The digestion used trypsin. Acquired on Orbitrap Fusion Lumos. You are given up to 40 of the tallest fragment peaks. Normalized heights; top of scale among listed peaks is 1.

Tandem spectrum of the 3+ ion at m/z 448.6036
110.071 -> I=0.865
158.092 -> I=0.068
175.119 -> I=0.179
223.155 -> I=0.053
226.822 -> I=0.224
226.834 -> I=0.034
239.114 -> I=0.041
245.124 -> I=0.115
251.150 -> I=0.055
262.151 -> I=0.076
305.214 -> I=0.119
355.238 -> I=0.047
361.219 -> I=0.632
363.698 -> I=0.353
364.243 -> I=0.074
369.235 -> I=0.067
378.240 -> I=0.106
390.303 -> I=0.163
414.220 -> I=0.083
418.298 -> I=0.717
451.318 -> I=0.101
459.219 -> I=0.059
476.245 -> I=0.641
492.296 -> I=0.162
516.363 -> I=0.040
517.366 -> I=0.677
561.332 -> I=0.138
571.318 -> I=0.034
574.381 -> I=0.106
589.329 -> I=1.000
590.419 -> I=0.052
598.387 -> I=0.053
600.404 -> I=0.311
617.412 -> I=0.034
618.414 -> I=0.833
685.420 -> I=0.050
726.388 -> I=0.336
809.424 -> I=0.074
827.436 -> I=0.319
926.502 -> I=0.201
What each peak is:
| m/z | ion |
|---|---|
| 175.119 | y1 +R |
| 262.151 | y2 +S |
| 361.219 | y3 +V |
| 476.245 | y4 +D |
| 589.329 | y5 +L |
| 726.388 | y6 +H |
| 363.698 | y6(2+) |
| 827.436 | y7 +T |
| 414.220 | y7(2+) |
| 926.502 | y8 +V |
| 418.298 | b1 +[+304.2071]-L |
| 517.366 | b2 +V |
| 618.414 | b3 +T |
| 378.240 | b4(2+) +H |
| 492.296 | b6(2+) +LD |
| 158.092 | y1-NH3 |
| 245.124 | y2-NH3 |
| 459.219 | y4-NH3 |
| 571.318 | y5-H2O |
| 809.424 | y7-H2O |
| 600.404 | b3-H2O |
| 369.235 | b4-H2O(2+) |
| 390.303 | a1 |
| 590.419 | a3 |
| 223.155 | int(HL-CO) |
| 239.114 | int(TH) |
| 251.150 | int(HL) |
| 110.071 | Imm-H |
| 305.214 | intact tag |
Likeliest peptide: [+304.2071]-LVTHLDVSR
Estimated confidence: secure, 99%
Molecular formula: C53[13C]7H103N15[15N]2O17
Explained intensity: 90%
Observed mass: 1342.789 Da
Order not fixed by the main ion series: none